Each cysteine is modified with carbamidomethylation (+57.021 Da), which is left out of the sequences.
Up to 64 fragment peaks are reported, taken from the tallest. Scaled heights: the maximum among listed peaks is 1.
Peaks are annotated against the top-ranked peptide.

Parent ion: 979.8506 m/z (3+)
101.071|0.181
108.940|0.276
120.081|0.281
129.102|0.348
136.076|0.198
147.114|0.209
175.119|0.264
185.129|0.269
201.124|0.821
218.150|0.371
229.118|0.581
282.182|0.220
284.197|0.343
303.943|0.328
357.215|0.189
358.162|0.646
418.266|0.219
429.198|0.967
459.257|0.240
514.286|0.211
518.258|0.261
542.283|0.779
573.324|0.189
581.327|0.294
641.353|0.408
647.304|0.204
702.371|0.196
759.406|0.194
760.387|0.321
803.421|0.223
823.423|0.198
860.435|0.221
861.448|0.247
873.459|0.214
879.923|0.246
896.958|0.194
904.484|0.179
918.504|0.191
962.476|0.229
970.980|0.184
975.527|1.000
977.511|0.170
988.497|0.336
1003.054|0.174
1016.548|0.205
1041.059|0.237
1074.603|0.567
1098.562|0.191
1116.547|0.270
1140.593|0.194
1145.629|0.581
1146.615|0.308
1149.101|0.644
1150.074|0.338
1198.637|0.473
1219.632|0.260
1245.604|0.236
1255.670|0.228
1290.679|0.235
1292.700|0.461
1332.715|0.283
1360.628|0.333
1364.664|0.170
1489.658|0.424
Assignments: 975.53 y9, 429.20 b4, 201.12 a2, 542.28 b5, 358.16 b3, 1149.10 y21++, 229.12 b2, 1145.63 y11, 1074.60 y10, 1198.64 y22++, 1292.70 y12, 641.35 b6, 218.15 y2, 129.10 y1-H2O, 284.20 internal ALV, 581.33 y5, 1332.72 b12, 120.08 imm. F, 185.13 internal AL, 1219.63 b11, 1041.06 y19++, 1290.68 y24++, 803.42 y15++, 418.27 y4, 514.29 a5, 147.11 y1, 136.08 imm. Y, 823.42 b15++, 702.37 y13-NH3++, 1140.59 y21-NH3++, 759.41 b14++, 896.96 b16++, 1098.56 y20++, 918.50 y8, 573.32 y11++, 101.07 imm. Q
Assignment: DLEALVTDKSFIGQQFAVGSHIYSIAK (99%)
Mods: none
Precursor error: +0.5 ppm
Matched intensity: 66%
Bond coverage: 19 of 26
Protein: Phosphoglucomutase-like protein 5 (Pgm5, Q8BZF8)
Location: 449-475
Measured neutral mass: 2936.530 Da
Stretches of unproven order: D1-L2, K9-F11, G13-Q14, S20-I22, S24-I25

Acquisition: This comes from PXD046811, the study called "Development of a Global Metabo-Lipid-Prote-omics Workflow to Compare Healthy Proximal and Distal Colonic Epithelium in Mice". Organism: Mus musculus. Experimental condition: genotype: wild type; health: healthy. Digestion protease: trypsin. Instrument: Q Exactive HF-X (fragmentation by HCD).